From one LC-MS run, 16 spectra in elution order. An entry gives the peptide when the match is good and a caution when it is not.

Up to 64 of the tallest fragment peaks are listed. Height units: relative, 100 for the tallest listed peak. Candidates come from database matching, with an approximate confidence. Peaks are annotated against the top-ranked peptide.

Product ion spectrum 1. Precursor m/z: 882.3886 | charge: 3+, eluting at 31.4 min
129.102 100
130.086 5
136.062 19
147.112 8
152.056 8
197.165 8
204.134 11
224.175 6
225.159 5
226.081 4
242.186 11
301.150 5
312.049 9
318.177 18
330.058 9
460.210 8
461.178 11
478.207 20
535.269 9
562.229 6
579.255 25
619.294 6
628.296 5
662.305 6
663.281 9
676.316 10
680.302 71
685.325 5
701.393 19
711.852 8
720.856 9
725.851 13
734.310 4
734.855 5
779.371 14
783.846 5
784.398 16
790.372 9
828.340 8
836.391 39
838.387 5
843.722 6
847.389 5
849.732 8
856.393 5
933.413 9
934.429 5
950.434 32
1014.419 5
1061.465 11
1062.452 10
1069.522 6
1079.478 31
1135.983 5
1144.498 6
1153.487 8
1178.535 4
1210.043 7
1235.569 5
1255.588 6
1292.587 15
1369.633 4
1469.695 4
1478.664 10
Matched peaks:
mz,ion
147.11,y_1 +K
204.13,y_2 +G
318.18,y_3 +N
478.21,y_4 +C[Carbamidomethyl]
579.26,y_5 +T
680.30,y_6 +T
779.37,y_7 +V
836.39,y_8 +G
950.43,y_9 +N
1079.48,y_10 +E
1178.54,y_11 +V
1235.57,y_12 +G
1292.59,y_13 +G
1478.66,y_15 +GE
242.19,b_2 +KL
701.39,b_6
734.31,b_14^2+
783.85,b_15^2+ +V
129.10,y_1-18
130.09,y_1-17
301.15,y_3-17
461.18,y_4-17
562.23,y_5-17
663.28,y_6-17
933.41,y_9-17
1061.47,y_10-18
1062.45,y_10-17
1210.04,y_24-98^2+
224.18,b_2-18
225.16,b_2-17
1069.52,b_10-98
535.27,b_10-98^2+
1255.59,b_12-98
628.30,b_12-98^2+
1369.63,b_14-98
685.33,b_14-98^2+
734.86,b_15-98^2+
856.39,b_17-98^2+
849.73,precursor-98^3+
Peptide candidates:
1. KLSSERPS[Phospho]SDGEGGVENGVTTC[Carbamidomethyl]NGK (tentative, 50%)
2. KLSSERPSS[Phospho]DGEGGVENGVTTC[Carbamidomethyl]NGK (tentative, 45%)
The fragments leave the site open.
Source protein: Actin filament-associated protein 1 (Afap1, Q80YS6)

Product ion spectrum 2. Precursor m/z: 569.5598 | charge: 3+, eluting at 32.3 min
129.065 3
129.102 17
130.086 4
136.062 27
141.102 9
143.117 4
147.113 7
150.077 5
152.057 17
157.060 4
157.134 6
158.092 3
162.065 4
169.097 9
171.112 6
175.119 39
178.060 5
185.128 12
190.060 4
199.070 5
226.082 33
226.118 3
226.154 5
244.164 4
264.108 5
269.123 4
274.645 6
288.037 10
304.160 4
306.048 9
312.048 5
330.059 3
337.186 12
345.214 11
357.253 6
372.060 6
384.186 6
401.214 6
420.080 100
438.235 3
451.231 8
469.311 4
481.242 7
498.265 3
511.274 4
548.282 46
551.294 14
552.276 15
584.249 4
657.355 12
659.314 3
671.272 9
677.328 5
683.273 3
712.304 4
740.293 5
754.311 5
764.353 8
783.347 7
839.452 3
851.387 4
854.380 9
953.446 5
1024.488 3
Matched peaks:
mz,ion
175.12,y_1 +R
304.16,y_2 +E
451.23,y_3 +F
226.12,y_3^2+
548.28,y_4 +P
274.65,y_4^2+
677.33,y_5 +E
764.35,y_6 +S
851.39,y_7 +S
158.09,y_1-17
659.31,y_5-18
269.12,b_2-17
671.27,b_7-98
Peptide candidates:
1. ERSDS[Phospho]GGSSSEPFER (doubtful, 35%)
2. ERSDSGGS[Phospho]SSEPFER (doubtful, 30%)
3. ERS[Phospho]DSGGSSSEPFER (doubtful, 25%)
The fragments leave the site open.
Source protein: Protein PRRC2A (Prrc2a, Q7TSC1)
Another precursor seems to contribute: IAVAAQNC[Carbamidomethyl]YK/2 at m/z 569.29, with y_1 147.11, b_2 185.13, y_4 584.25, y_5 712.30, y_6 783.35, y_7 854.38, y_8 953.45, y_9 1024.49

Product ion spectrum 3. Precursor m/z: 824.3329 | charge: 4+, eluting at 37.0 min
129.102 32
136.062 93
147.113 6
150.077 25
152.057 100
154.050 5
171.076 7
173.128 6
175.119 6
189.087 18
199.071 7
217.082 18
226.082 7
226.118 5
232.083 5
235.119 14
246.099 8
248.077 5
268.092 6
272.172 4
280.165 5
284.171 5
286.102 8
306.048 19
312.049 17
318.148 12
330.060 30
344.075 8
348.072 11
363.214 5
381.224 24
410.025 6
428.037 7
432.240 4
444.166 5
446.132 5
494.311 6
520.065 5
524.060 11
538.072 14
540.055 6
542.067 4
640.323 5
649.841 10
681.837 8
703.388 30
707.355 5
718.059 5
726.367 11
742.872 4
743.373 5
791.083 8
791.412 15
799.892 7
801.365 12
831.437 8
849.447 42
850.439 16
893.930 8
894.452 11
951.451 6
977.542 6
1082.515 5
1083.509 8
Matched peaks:
mz,ion
147.11,y_1 +K
284.17,y_2 +H
381.22,y_3 +P
494.31,y_4 +L
849.45,y_7 +PEE
977.54,y_8 +K
649.84,y_11^2+ +SSF
707.36,y_12^2+ +D
742.87,y_13^2+ +A
799.89,y_14^2+ +N
893.93,y_16^2+ +ST
951.45,y_17^2+ +D
217.08,b_2 +SE
129.10,y_1-18
363.21,y_3-18
831.44,y_7-18
199.07,b_2-18
286.10,b_3-98
446.13,b_4-98
189.09,a_2
743.37,y_13^2+ iso1
Peptide candidates:
1. SES[Phospho]C[Carbamidomethyl]SEDKC[Carbamidomethyl]ETDSTNADSSFKPEELPHK (leaning, 65%)
2. SESC[Carbamidomethyl]S[Phospho]EDKC[Carbamidomethyl]ETDSTNADSSFKPEELPHK (doubtful, 20%)
3. SESC[Carbamidomethyl]SEDKC[Carbamidomethyl]ET[Phospho]DSTNADSSFKPEELPHK (doubtful, 10%)
The fragments leave the site open.
Source protein: Biorientation of chromosomes in cell division protein 1-like 1 (Bod1l, E9Q6J5)

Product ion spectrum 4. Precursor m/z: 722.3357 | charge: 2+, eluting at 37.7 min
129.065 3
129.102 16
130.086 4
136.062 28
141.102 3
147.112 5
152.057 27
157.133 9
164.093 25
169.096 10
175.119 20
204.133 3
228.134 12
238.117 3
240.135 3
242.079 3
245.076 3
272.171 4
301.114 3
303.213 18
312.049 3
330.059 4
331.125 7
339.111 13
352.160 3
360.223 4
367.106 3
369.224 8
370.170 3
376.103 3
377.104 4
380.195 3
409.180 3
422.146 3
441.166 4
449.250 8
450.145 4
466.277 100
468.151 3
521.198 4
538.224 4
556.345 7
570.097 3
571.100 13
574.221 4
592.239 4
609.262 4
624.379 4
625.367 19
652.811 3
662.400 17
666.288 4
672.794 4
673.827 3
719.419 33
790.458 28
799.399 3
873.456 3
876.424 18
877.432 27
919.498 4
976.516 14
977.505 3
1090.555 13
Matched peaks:
mz,ion
175.12,y_1 +R
272.17,y_2 +P
369.22,y_3 +P
466.28,y_4 +P
662.40,y_6 +PV
719.42,y_7 +G
790.46,y_8 +A
919.50,y_9 +E
976.52,y_10 +G
1090.56,y_11 +N
468.15,b_4
449.25,y_4-17
370.17,b_4-98
129.07,internal AG
301.11,internal NGE
Peptide candidates:
1. SS[Phospho]VNGEAGPVPPPR (tentative, 60%)
2. S[Phospho]SVNGEAGPVPPPR (tentative, 40%)
The fragments leave the site open.
Source protein: EH domain-binding protein 1-like protein 1 (Ehbp1l1, Q99MS7)

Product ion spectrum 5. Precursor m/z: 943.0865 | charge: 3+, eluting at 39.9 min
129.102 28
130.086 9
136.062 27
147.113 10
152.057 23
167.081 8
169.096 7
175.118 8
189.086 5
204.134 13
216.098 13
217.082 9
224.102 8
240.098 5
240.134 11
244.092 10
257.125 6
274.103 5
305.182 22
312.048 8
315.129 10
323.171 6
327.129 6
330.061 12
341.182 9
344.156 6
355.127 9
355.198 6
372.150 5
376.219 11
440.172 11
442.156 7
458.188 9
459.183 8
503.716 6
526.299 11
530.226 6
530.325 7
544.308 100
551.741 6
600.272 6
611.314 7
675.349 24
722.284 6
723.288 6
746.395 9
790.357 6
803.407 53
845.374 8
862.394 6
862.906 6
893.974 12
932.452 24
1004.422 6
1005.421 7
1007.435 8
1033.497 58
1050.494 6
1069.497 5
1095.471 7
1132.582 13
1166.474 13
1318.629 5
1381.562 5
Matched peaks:
mz,ion
147.11,y_1 +K
204.13,y_2 +G
305.18,y_3 +T
376.22,y_4 +A
544.31,y_6 +PA
675.35,y_7 +M
803.41,y_9 +GA
932.45,y_10 +E
1033.50,y_11 +T
1318.63,y_14 +DAV
217.08,b_2 +SE
274.10,b_3 +G
1166.47,b_11
1381.56,b_13 +SQ
129.10,y_1-18
130.09,y_1-17
526.30,y_6-18
458.19,b_5-98
189.09,a_2
169.10,internal PA
216.10,internal SQ
240.13,internal PAA
244.09,internal QD
257.13,internal QQ
315.13,internal QDA
341.18,internal PAAT
344.16,internal SQQ
355.20,internal PEK
372.15,internal QQD
459.18,internal SQQD
611.31,internal PEKNAA
Peptide candidates:
1. SEGTT[Phospho]PEKNAASQQDAVTEGAMPAATGK (leaning, 80%)
2. SEGT[Phospho]TPEKNAASQQDAVTEGAMPAATGK (doubtful, 15%)
The fragments leave the site open.
Source protein: Myb-binding protein 1A (Mybbp1a, Q7TPV4)

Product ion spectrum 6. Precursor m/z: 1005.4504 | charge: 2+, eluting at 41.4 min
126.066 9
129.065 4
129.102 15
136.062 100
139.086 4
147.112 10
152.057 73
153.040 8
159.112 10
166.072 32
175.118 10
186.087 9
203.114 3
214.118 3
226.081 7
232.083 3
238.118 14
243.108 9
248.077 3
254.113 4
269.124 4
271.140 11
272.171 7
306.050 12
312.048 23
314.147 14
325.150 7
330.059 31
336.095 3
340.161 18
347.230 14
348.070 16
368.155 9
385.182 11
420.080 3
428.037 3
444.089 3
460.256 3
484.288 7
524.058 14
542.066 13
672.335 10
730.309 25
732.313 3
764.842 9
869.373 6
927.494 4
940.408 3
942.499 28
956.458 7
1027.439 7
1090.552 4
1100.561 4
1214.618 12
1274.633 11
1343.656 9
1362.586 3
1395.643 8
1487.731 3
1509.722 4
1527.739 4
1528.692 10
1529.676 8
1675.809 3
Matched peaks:
mz,ion
147.11,y_1 +K
347.23,y_3 +SL
484.29,y_4 +H
927.49,y_8
1090.55,y_9 +Y
1274.63,y_11 +PS
1528.69,y_13 +SS[Phospho]
764.84,y_13^2+
129.07,b_2 +AG
186.09,b_3 +G
314.15,b_4 +Q
385.18,b_5 +A
129.10,y_1-18
1343.66,y_12-98
672.34,y_12-98^2+
1527.74,y_14-98
368.16,b_5-17
956.46,precursor-98^2+
Peptide candidates:
1. AGGQAPSS[Phospho]PSYENSLHSLK (confident, 98%)
Mods: phosphorylation on S8
Elemental formula: C82H129N24O33P
Bonds covered: 11 of 18
Source protein: Transcription factor 12 (Tcf12, Q61286)
Order not shown by the fragments: A1-G2, S7-S8, P9-S10, E12-L15, S17-L18

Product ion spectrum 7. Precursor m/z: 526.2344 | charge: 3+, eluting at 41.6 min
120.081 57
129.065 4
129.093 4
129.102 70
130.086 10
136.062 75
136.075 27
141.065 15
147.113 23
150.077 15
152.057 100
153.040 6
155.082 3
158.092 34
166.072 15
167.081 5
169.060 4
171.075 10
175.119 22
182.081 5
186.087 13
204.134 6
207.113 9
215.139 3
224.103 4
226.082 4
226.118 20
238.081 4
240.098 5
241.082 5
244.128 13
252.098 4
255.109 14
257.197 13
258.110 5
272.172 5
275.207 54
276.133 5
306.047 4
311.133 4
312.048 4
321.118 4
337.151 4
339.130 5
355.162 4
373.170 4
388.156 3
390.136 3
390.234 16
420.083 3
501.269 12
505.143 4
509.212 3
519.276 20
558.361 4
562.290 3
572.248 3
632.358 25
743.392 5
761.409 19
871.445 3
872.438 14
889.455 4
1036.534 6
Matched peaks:
mz,ion
147.11,y_1 +K
275.21,y_2 +K
390.23,y_3 +D
519.28,y_4 +E
632.36,y_5 +L
761.41,y_6 +E
889.46,y_7 +Q
1036.53,y_8 +F
562.29,y_9^2+ +S
186.09,b_2 +NA
129.10,y_1-18
130.09,y_1-17
257.20,y_2-18
501.27,y_4-18
743.39,y_6-18
871.45,y_7-18
872.44,y_7-17
169.06,b_2-17
255.11,b_3-98
158.09,a_2
355.16,internal EDK-18
373.17,internal EDK
120.08,immonium F
Peptide candidates:
1. NAS[Phospho]TSFQELEDKK (fairly confident, 90%)
2. NAST[Phospho]SFQELEDKK (doubtful, 5%)
The fragments leave the site open.
Mods: phosphorylation on S3
Elemental formula: C63H102N17O28P
Bonds covered: 10 of 12
Source protein: DnaJ homolog subfamily C member 2 (Dnajc2, P54103)
Order not shown by the fragments: N1-A2, S3-T4

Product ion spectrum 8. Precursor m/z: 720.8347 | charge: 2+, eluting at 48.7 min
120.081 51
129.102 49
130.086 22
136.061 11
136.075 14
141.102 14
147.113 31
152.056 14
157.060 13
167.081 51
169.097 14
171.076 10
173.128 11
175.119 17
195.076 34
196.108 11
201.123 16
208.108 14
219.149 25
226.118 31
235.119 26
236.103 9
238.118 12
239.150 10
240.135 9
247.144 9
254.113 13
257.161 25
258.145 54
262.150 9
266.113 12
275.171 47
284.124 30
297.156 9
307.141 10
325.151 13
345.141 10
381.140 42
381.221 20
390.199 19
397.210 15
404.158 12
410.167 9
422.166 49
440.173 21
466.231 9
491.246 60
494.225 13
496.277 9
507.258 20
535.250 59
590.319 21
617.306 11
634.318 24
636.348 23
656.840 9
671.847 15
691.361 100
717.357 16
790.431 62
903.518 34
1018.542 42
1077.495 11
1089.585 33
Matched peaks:
mz,ion
147.11,y_1 +K
275.17,y_2 +Q
390.20,y_3 +D
491.25,y_4 +T
590.32,y_5 +V
691.36,y_6 +T
790.43,y_7 +V
903.52,y_8 +L
1018.54,y_9 +D
1089.59,y_10 +A
129.10,y_1-18
130.09,y_1-17
257.16,y_2-18
258.15,y_2-17
157.06,b_2-98
254.11,b_3-98
325.15,b_4-98
440.17,b_5-98
671.85,precursor-98^2+
284.12,internal PAD
345.14,internal TDQ
397.21,internal PADL
496.28,internal PADLV
Peptide candidates:
1. SS[Phospho]PADLVTVTDQK (fairly confident, 85%)
2. S[Phospho]SPADLVTVTDQK (doubtful, 10%)
The fragments leave the site open.
Mods: phosphorylation on S2
Elemental formula: C57H98N15O26P
Bonds covered: 10 of 12
Source protein: Inositol monophosphatase 1 (Impa1, O55023)
Order not shown by the fragments: S1-P3

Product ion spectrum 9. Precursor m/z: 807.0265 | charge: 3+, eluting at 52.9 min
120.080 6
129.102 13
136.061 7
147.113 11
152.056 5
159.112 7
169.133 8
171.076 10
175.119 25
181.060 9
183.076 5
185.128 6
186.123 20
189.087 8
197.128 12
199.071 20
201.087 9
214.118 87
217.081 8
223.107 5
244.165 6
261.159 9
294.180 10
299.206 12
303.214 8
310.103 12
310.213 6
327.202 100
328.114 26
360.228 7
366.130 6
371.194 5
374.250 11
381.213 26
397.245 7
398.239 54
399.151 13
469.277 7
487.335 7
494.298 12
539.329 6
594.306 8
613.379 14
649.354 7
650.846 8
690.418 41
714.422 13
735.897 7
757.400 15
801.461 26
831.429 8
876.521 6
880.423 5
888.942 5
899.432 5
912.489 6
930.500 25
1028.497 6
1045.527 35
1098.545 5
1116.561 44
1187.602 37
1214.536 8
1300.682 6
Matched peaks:
mz,ion
147.11,y_1 +K
294.18,y_2 +F
381.21,y_3 +S
494.30,y_4 +I
690.42,y_6 +PV
876.52,y_8 +SV
880.42,y_16^2+
217.08,b_2 +ES
129.10,y_1-18
831.43,y_16-98^2+
888.94,y_17-98^2+
199.07,b_2-18
328.11,b_3-18
399.15,b_4-18
189.09,a_2
310.21,internal PVI
397.25,internal PVIS
120.08,immonium F
Peptide candidates:
1. ESEAQDSVSRGS[Phospho]DDSVPVISFK (doubtful, 35%)
2. ESEAQDS[Phospho]VSRGSDDSVPVISFK (doubtful, 30%)
3. ESEAQDSVS[Phospho]RGSDDSVPVISFK (doubtful, 20%)
4. ESEAQDSVSRGSDDS[Phospho]VPVISFK (doubtful, 5%)
The fragments leave the site open.
Source protein: Ribosomal protein S6 kinase delta-1 (Rps6kc1, Q8BLK9)

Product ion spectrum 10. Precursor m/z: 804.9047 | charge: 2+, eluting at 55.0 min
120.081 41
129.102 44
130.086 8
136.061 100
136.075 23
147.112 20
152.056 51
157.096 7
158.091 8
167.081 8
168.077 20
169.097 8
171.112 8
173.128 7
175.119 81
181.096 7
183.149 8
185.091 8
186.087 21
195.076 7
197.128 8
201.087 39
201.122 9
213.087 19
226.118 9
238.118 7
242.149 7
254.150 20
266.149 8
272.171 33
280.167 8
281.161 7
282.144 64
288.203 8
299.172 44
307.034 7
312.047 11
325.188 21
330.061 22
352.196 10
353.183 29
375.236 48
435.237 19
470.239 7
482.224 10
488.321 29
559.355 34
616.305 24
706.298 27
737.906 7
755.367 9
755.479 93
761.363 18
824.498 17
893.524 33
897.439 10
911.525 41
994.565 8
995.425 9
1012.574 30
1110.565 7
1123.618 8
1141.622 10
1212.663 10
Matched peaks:
mz,ion
175.12,y_1 +R
288.20,y_2 +L
375.24,y_3 +S
488.32,y_4 +I
559.36,y_5 +A
755.48,y_7 +PV
1110.57,y_10 +TSS[Phospho]
186.09,b_2 +QG
299.17,b_3 +L
824.50,y_8-98
911.53,y_9-98
1012.57,y_10-98
1141.62,y_11-98
1212.66,y_12-98
168.08,b_2-18
281.16,b_3-18
282.14,b_3-17
352.20,b_4-18
353.18,b_4-17
482.22,b_5-17
158.09,a_2
171.11,internal GL
173.13,internal IS-28
197.13,internal PV
201.09,internal AE
201.12,internal IS
242.15,internal GLA
Peptide candidates:
1. QGLAETSS[Phospho]PVAISLR (confident, 98%)
Mods: phosphorylation on S8
Elemental formula: C65H114N19O26P
Bonds covered: 9 of 14
Source protein: Pericentriolar material 1 protein (Pcm1, Q9R0L6)
Order not shown by the fragments: Q1-G2, A4-E5, T6-S8, P9-V10

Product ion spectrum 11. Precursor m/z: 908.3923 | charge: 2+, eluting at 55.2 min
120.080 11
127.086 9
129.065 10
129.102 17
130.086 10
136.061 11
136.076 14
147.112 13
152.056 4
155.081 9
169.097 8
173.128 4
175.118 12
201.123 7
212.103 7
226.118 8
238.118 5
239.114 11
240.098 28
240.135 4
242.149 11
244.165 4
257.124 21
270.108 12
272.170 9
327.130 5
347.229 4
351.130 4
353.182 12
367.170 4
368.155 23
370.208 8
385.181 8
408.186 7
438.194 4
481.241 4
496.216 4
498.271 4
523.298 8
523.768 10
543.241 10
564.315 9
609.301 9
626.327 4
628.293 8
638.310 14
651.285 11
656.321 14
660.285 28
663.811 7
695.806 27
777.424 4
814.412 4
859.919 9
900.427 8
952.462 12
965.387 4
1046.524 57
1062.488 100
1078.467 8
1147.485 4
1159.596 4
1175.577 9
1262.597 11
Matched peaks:
mz,ion
175.12,y_1 +R
1062.49,y_9
1175.58,y_10 +L
1262.60,y_11 +S
240.14,b_3-98
543.24,b_6-98
656.32,b_7-98
Peptide candidates:
1. LGS[Phospho]SESLPC[Carbamidomethyl]TAEELSR (tentative, 45%)
2. LGSS[Phospho]ESLPC[Carbamidomethyl]TAEELSR (doubtful, 35%)
3. LGSSES[Phospho]LPC[Carbamidomethyl]TAEELSR (doubtful, 5%)
The fragments leave the site open.
Source protein: Serine/threonine-protein kinase D2 (Prkd2, Q8BZ03)

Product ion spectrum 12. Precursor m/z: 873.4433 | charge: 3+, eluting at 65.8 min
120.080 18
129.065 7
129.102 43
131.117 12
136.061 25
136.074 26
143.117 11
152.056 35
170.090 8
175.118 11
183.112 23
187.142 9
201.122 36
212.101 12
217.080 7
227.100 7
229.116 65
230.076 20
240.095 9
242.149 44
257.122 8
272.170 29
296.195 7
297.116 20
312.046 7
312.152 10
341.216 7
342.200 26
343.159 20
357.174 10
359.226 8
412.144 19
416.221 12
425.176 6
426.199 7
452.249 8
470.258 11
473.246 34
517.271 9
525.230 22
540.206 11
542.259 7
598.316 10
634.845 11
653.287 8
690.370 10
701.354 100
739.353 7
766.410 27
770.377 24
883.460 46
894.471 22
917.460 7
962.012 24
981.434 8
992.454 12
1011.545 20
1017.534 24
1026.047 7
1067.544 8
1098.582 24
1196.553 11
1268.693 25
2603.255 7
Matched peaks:
mz,ion
175.12,y_1 +R
272.17,y_2 +P
416.22,y_4 +SG
517.27,y_5 +T
701.35,y_7 +PS
981.43,y_9 +LS[Phospho]
1196.55,y_11 +SK
229.12,b_2 +LD
342.20,b_3 +L
470.26,b_4 +Q
598.32,b_5 +Q
770.38,y_8-98
883.46,y_9-98
1011.55,y_10-98
1098.58,y_11-98
1268.69,y_13-98
634.85,y_13-98^2+
739.35,y_14-17^2+
962.01,y_19-98^2+
1026.05,y_20-98^2+
452.25,b_4-18
201.12,a_2
242.15,internal LQ
257.12,internal QQ
343.16,internal TSGP
357.17,internal DLQ
Peptide candidates:
1. LDLQQGQDLLQGLSKLS[Phospho]PSTSGPR (confident, 99%)
Mods: phosphorylation on S17
Elemental formula: C108H185N32O41P
Bonds covered: 11 of 23
Source protein: Putative helicase MOV-10 (Mov10, P23249)
Order not shown by the fragments: L1-D2, G6-L13, S14-K15, L16-S17, P18-S19, S21-G22

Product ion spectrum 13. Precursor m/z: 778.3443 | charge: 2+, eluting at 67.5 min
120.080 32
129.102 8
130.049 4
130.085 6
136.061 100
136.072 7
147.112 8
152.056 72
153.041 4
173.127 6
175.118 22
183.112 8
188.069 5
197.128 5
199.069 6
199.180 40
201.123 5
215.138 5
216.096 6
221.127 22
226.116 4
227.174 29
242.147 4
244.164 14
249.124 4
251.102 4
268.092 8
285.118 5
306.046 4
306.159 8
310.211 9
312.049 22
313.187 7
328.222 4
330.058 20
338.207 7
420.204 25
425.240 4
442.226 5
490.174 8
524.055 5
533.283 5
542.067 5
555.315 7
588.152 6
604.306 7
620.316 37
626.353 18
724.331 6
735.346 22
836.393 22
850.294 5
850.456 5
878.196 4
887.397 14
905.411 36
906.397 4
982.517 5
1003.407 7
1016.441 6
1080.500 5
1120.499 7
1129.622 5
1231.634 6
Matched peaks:
mz,ion
175.12,y_1 +R
306.16,y_2 +M
420.20,y_3 +N
533.28,y_4 +L
620.32,y_5 +S
735.35,y_6 +D
836.39,y_7 +T
1003.41,y_8 +S[Phospho]
338.21,b_3 +[Gln->pyro-Glu]-QIL
425.24,b_4 +S
905.41,y_8-98
1120.50,y_10-98
197.13,a_2
310.21,a_3
Peptide candidates:
1. [Gln->pyro-Glu]-QILSQS[Phospho]TDSLNMR (confident, 98%)
Mods: cyclisation to pyroglutamate on the N-terminus and phosphorylation on S6
Elemental formula: C60H103N18O26PS
Bonds covered: 10 of 12
Source protein: Rho guanine nucleotide exchange factor 2 (Arhgef2, Q60875)
Order not shown by the fragments: Q1-L3

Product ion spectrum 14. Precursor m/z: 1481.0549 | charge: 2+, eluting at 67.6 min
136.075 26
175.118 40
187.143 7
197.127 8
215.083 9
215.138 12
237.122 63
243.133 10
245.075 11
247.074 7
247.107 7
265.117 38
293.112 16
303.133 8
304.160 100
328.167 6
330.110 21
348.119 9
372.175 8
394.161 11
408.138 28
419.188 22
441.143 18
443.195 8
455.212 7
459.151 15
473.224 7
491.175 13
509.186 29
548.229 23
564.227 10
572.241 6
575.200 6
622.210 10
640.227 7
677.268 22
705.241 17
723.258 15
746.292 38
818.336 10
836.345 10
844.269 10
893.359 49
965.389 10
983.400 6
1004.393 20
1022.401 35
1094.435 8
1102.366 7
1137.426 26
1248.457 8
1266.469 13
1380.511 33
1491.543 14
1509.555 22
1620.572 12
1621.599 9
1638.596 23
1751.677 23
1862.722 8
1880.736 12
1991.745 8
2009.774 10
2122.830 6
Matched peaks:
mz,ion
175.12,y_1 +R
304.16,y_2 +E
419.19,y_3 +D
548.23,y_4 +E
677.27,y_5 +E
844.27,y_6 +S[Phospho]
265.12,b_2 +TY
394.16,b_3 +E
509.19,b_4 +D
640.23,b_5 +M
983.40,b_8 +TLE
746.29,y_6-98
893.36,y_7-98
1022.40,y_8-98
1102.37,y_8-18
1137.43,y_9-98
1266.47,y_10-98
1380.51,y_11-98
1509.56,y_12-98
1638.60,y_13-98
1751.68,y_14-98
1880.74,y_15-98
2009.77,y_16-98
2122.83,y_17-98
247.11,b_2-18
491.18,b_4-18
622.21,b_5-18
723.26,b_6-18
836.35,b_7-18
965.39,b_8-18
1094.44,b_9-18
237.12,a_2
187.14,internal TL-28
197.13,internal TL-18
215.14,internal TL
243.13,internal LE
245.08,internal ED
247.07,internal DM
293.11,internal YE
330.11,internal DMT-18
348.12,internal DMT
372.18,internal LEE
408.14,internal YED
473.22,internal TLEE
136.08,immonium Y
Peptide candidates:
1. TYEDMTLEELEENEDEFS[Phospho]EEDER (confident, 99%)
Mods: phosphorylation on S18
Elemental formula: C118H174N27O58PS
Bonds covered: 11 of 22
Source protein: Phosducin-like protein 3 (Pdcl3, Q8BVF2)
Order not shown by the fragments: T1-Y2, T6-E8, E9-F17

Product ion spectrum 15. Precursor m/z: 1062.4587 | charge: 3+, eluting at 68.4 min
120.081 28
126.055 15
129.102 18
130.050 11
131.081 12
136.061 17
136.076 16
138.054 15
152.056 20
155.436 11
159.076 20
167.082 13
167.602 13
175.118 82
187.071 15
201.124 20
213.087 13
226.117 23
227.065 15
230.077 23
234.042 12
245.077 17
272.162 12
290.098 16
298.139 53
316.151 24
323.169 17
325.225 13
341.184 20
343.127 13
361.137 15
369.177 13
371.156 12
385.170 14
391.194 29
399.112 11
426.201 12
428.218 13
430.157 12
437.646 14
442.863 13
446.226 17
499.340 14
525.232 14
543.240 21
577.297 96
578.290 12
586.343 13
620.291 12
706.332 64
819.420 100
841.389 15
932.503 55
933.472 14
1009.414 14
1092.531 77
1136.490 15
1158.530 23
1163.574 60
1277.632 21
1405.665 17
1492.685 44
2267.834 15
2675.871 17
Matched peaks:
mz,ion
175.12,y_1 +R
391.19,y_3 +SE
577.30,y_5 +SV
706.33,y_6 +E
819.42,y_7 +L
932.50,y_8 +I
1092.53,y_9 +C[Carbamidomethyl]
1163.57,y_10 +A
1277.63,y_11 +N
1405.67,y_12 +Q
1492.69,y_13 +S
159.08,b_2 +AS
361.14,b_4 +SD
343.13,b_4-18
543.24,b_6-98
131.08,a_2
201.12,internal LS
227.07,internal ED-18
245.08,internal ED
290.10,internal SSD
298.14,internal SDL-18
316.15,internal SDL
Peptide candidates:
1. ASSDLS[Phospho]IAS[Phospho]SEEDKLSQNAC[Carbamidomethyl]ILESVSER (doubtful, 35%)
2. ASSDLS[Phospho]IASS[Phospho]EEDKLSQNAC[Carbamidomethyl]ILESVSER (doubtful, 30%)
3. ASSDLSIAS[Phospho]S[Phospho]EEDKLSQNAC[Carbamidomethyl]ILESVSER (doubtful, 20%)
The fragments leave the site open.
Source protein: STE20-like serine/threonine-protein kinase (Slk, O54988)

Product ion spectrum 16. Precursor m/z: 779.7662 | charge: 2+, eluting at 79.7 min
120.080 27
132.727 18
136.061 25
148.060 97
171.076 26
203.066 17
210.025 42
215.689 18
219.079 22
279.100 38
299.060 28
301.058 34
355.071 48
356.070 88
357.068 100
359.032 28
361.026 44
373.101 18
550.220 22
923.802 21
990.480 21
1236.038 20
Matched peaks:
mz,ion
148.06,y_1 +E
279.10,y_2 +M
203.07,b_2 +SD
Peptide candidates:
1. SDIS[Phospho]STVS[Phospho]EVDME (doubtful, 20%)
2. SDISS[Phospho]TVS[Phospho]EVDME (doubtful, 20%)
3. SDIS[Phospho]S[Phospho]TVSEVDME (doubtful, 15%)
4. SDISS[Phospho]T[Phospho]VSEVDME (doubtful, 10%)
The fragments leave the site open.

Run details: The origin of the sample is Mus musculus. The study tests whether the Src inhibitor peptide TAT-Cx43266-283 acts against lung cancer brain metastasis, using cancer stem cells from the murine LLC lung cancer line in vitro and as intracranial implants in immunocompetent mice. Phosphoproteomics of cells or brain tumour tissue was used to find signalling pathways changed by the peptide. Proteolysis: trypsin. Instrument of acquisition: Q Exactive.